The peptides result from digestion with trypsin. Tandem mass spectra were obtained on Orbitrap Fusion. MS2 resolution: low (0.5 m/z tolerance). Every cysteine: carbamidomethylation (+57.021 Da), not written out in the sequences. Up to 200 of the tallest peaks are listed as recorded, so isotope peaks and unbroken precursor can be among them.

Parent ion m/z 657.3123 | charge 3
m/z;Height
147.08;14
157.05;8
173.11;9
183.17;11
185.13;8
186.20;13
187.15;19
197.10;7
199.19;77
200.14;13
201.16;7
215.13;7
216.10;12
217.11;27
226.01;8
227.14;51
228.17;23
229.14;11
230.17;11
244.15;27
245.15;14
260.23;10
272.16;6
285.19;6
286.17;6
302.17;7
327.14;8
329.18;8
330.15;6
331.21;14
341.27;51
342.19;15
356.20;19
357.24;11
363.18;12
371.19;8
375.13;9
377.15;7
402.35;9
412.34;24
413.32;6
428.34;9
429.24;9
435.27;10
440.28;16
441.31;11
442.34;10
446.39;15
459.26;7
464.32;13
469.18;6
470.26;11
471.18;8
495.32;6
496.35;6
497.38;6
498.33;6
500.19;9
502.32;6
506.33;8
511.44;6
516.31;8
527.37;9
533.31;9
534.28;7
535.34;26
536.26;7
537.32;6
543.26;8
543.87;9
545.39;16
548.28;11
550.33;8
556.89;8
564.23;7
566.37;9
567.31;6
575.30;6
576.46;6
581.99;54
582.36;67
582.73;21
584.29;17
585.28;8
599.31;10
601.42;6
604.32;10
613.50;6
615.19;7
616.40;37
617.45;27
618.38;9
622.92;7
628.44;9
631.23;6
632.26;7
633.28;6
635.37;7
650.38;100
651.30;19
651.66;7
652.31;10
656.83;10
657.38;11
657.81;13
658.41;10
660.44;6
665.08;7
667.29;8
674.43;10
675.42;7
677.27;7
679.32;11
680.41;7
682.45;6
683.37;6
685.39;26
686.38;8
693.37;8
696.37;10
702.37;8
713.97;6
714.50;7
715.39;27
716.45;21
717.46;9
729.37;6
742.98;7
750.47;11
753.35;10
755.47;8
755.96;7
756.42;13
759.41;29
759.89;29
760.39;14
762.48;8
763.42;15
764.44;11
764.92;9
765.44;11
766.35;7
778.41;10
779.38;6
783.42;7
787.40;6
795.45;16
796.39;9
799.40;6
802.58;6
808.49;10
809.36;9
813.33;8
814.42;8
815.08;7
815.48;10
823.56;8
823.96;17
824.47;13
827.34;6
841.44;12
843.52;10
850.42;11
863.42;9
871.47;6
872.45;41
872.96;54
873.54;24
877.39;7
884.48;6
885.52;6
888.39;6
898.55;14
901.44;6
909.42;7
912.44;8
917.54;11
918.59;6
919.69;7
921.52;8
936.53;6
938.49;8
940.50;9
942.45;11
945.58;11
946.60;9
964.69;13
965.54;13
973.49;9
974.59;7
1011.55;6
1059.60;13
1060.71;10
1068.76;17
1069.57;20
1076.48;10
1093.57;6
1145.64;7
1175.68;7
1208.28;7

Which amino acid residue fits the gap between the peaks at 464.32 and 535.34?
A difference of 71.02 is observed; it matches alanine (A), residue mass 71.04.

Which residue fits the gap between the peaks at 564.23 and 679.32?
The separation is 115.09, consistent with aspartate (D) at residue mass 115.03.

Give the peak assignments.
363.18 (y3 +STR), 464.32 (y4 +T), 535.34 (y5 +A), 650.38 (y6 +D), 763.42 (y7 +I), 850.42 (y8 +S), 1093.57 (y10 +EN), 863.42 (y16^2+), 302.17 (b3 +MLG), 564.23 (b5 +FD), 679.32 (b6 +D), 778.41 (b7 +V), 877.39 (b8 +V), 604.32 (b11^2+ +ENS), 898.55 (b17^2+), 227.14 (b2-H2O), 217.11 (a2), 536.26 (y5 isotope), 651.30 (y6 isotope), 779.38 (b7 isotope)

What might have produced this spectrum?
  MLGFDDVVENSIDATSTR (secure)